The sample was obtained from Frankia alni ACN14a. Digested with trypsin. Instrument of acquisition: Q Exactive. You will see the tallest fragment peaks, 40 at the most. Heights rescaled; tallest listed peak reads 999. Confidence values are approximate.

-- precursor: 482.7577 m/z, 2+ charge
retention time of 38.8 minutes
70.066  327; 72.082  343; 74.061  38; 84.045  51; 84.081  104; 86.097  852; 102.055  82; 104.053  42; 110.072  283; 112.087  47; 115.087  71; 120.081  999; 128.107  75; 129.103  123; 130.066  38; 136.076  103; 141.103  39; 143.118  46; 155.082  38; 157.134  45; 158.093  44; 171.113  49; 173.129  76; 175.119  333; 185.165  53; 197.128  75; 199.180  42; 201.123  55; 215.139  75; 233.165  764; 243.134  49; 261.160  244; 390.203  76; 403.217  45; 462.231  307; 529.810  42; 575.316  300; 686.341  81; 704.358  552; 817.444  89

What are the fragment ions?
y1 (175.119) | y4 (462.231) | y5 (575.316) | y6 (704.358) | y7 (817.444) | b2 (261.160) | b3 (390.203) | y1-NH3 (158.093) | y6-H2O (686.341) | a2 (233.165) | int. IG-CO (143.118) | int. IG (171.113) | int. LE-CO (215.139) | int. LE (243.134) | immonium T (74.061) | immonium E-H2O (84.045) | immonium L/I (86.097) | immonium E (102.055) | immonium R-NH3 (112.087) | immonium F (120.081)

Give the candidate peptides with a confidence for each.
FLEIGTER (99%)